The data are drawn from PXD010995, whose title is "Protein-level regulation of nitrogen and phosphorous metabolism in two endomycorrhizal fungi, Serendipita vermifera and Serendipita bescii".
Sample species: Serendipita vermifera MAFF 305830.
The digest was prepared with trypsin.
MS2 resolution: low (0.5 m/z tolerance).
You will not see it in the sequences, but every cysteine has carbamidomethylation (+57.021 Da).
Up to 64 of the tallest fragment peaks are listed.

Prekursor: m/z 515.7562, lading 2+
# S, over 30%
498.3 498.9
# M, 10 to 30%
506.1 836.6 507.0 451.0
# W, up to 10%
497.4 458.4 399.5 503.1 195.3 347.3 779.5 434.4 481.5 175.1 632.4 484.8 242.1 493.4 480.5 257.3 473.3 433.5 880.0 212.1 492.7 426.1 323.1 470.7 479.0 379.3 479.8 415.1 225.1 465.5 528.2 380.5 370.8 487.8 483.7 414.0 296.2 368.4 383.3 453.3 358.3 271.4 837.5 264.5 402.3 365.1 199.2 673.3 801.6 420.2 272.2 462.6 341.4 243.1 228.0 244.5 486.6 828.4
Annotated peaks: y1 +R 175.1 | y3 +TA 347.3 | y6 +EGV 632.4 | y7 +F 779.5 | y8 +G 836.6 | b2 +GH 195.3 | b4 +GF 399.5 | y8 iso1 837.5
Putative IDs:
1) GHGFEGVTAR	0.99
Chemical formula: C44H67N15O14
Theoretical neutral mass: 1029.4992 Da
Mass error: -1.3 ppm
Matched intensity: 13%
Backbone bonds with an ion: 5 of 9
Protein: 60S ribosomal protein L3 (M408DRAFT_149681, A0A0C2XWA6)
Taxon: Serendipita vermifera
Order not shown by the fragments: G1-H2, E5-V7, T8-A9